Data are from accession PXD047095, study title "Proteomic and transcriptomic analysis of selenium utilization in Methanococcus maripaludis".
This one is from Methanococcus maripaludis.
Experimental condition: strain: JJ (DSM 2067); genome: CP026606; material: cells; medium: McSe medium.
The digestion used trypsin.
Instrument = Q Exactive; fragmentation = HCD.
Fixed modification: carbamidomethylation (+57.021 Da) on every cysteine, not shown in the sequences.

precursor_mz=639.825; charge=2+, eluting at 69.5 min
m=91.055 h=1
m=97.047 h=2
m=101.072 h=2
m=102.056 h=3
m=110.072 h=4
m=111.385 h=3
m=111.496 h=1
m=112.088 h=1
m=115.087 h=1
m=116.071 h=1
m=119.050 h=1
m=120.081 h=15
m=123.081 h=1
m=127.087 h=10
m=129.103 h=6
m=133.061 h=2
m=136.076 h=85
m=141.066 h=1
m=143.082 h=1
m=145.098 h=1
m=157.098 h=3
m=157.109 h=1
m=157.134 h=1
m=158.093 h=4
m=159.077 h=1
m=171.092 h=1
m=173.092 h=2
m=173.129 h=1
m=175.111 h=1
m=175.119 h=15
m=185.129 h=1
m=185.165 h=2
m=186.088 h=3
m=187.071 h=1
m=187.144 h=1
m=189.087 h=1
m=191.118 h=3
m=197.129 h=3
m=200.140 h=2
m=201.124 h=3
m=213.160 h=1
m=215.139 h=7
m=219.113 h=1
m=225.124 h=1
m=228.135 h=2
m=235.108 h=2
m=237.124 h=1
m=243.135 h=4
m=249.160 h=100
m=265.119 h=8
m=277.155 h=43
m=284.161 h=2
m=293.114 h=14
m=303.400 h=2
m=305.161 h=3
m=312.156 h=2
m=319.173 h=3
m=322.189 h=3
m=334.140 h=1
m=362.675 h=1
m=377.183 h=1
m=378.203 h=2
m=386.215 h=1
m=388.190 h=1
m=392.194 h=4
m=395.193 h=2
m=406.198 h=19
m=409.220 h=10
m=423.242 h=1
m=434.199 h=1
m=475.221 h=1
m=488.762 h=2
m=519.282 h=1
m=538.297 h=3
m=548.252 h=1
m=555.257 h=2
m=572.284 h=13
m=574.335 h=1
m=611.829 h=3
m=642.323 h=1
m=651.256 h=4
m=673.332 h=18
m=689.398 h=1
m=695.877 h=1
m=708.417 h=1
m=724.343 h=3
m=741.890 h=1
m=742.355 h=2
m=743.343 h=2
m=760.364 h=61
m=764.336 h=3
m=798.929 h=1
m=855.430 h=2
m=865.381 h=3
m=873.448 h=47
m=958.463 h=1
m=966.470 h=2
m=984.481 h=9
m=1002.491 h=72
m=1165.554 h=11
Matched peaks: 249.16 a2, 136.08 imm(Y), 1002.49 y8, 760.36 y6, 873.45 y7, 277.16 b2, 406.20 b3, 673.33 y5, 175.12 y1, 120.08 imm(F), 293.11 int(YE), 572.28 y4, 1165.55 y9, 409.22 y3, 984.48 y8-18, 265.12 int(TY), 215.14 int(EL-28), 392.19 y3-17, 243.14 int(EL), 158.09 y1-17, 201.12 int(LS), 102.06 imm(E), 305.16 y2-17, 322.19 y2, 855.43 y7-18, 555.26 y4-17, 378.20 a3, 742.36 y6-18, 235.11 int(SF), 743.34 y6-17, 225.12 int(EL-18), 112.09 imm(R-17), 388.19 b3-18, 173.13 int(LS-28), 189.09 int(ST), 237.12 int(TY-28), 519.28 b4, 157.11 y1-18
Putative IDs: {"LYELSTYSFR": "very strong"}
PTMs: none
Formula: C60H87N13O18
Calculated mass: 1277.6292 Da
Share of listed intensity explained: 83%
Bonds covered: 9 of 9
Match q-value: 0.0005
Species: Methanococcus maripaludis
Precursor neutral mass: 1277.635 Da
Order taken from the database: none